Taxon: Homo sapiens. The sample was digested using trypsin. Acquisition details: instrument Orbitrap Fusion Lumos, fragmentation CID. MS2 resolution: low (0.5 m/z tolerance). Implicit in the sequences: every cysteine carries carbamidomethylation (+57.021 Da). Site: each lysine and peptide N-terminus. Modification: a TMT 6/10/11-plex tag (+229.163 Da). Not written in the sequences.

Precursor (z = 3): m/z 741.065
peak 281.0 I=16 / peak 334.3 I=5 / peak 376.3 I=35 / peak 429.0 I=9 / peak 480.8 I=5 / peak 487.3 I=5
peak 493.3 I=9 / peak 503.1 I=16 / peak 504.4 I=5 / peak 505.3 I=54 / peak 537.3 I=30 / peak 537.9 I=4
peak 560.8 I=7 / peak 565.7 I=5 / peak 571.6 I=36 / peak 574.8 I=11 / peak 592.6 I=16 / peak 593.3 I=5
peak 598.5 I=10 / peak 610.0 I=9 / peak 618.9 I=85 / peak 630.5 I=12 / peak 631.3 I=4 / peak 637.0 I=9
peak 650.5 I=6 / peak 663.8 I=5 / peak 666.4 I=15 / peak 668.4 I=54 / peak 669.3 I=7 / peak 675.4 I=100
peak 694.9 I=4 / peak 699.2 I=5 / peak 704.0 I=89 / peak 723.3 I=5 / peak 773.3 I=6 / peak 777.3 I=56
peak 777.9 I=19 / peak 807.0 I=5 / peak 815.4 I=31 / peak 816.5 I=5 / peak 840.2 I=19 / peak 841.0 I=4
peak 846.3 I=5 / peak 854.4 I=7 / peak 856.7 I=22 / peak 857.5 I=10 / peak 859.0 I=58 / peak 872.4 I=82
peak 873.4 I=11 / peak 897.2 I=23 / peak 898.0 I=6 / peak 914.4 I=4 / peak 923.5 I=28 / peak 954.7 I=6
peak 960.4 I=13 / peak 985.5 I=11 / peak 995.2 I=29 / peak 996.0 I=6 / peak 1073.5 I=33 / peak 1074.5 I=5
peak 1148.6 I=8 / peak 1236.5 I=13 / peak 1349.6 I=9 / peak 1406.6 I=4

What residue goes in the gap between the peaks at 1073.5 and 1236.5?
Gap of 163.0 observed, consistent with residue mass 163.1 for tyrosine (Y).

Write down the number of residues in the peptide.
The peptide is 16 residues long.

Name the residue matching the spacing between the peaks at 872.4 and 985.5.
A gap of 113.1 fits leucine or isoleucine (L/I), residue mass 113.1.

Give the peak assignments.
y1 +K	376.3
y2 +E	505.3
y3 +Y	668.4
y4 +F	815.4
y5 +G	872.4
y6 +L	985.5
y6++	493.3
y7 +Y	1148.6
y7++	574.8
b6	846.3
b8 +GG	960.4
b8++	480.8
b9 +I	1073.5
b9++	537.3
b10 +Y	1236.5
b10++	618.9
b11 +L	1349.6
b11++	675.4
b12 +G	1406.6
b12++	704.0
b13++ +F	777.3
b14++ +Y	859.0
b15++ +E	923.5
y2-H2O	487.3
y5-H2O	854.4
b10-H2O++	610.0
b11-H2O++	666.4
b12-H2O++	694.9
b15-H2O++	914.4
y3 iso1	669.3
y4 iso1	816.5
y5 iso1	873.4
b9 iso1	1074.5

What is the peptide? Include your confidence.
IADTSEGGIYLGFYEK
Est. probability: 0.99

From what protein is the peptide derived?
2-5A-dependent ribonuclease (RNASEL, Q05823), residues 371 to 386.

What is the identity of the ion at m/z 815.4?
m/z 815.4: y4, the last 4 residues (FYEK), charge 1+.

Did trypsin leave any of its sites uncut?
Missed cleavages: none.